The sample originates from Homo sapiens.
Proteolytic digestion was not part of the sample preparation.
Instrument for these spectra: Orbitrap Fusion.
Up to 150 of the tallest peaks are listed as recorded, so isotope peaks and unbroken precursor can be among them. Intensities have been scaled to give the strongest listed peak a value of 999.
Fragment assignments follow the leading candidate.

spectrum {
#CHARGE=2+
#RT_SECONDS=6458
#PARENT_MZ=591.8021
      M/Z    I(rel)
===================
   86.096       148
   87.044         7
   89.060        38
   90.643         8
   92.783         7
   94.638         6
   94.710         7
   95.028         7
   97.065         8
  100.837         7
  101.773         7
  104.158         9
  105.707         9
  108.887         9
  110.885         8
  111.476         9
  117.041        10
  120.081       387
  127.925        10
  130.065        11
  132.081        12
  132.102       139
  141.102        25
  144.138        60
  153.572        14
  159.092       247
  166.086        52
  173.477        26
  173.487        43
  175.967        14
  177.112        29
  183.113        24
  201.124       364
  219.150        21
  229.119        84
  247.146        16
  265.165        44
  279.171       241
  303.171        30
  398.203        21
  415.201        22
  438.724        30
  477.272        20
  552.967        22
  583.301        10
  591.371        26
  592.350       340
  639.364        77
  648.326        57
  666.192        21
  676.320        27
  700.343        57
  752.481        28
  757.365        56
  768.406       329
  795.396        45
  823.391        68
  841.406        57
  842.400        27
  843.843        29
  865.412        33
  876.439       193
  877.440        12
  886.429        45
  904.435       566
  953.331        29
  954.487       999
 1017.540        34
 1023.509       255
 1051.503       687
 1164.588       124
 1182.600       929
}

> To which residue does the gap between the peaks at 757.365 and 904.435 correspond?
Gap 147.070: phenylalanine (F), residue mass 147.068.

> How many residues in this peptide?
9 residues long.

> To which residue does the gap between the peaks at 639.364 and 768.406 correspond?
The gap comes to 129.042. The residue that fits is glutamate (E), residue mass 129.043.

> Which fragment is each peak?
y1 +L: 132.10
y2 +F: 279.17
y5 +RGF: 639.36
y6 +E: 768.41
y7 +W: 954.49
b2 +DL: 229.12
b3 +W: 415.20
b5 +ER: 700.34
b6 +G: 757.37
b7 +F: 904.44
b8 +F: 1051.50
b7-H2O: 886.43
a2: 201.12
a7: 876.44
a8: 1023.51
prec: 1182.60
imm L/I: 86.10
imm F: 120.08
imm W: 159.09
a7 isotope: 877.44

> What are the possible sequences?
DLWERGFFL (0.99)

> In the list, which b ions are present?
b2, b3, b5, b6, b7 and b8.

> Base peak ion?
The identity of the m/z 954.487 peak is y7: the last 7 residues (WERGFFL), charge 1+.

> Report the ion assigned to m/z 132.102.
At m/z 132.102: y1, corresponding to the last residue (L), charge 1+.

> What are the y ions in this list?
y1, y2, y5, y6 and y7.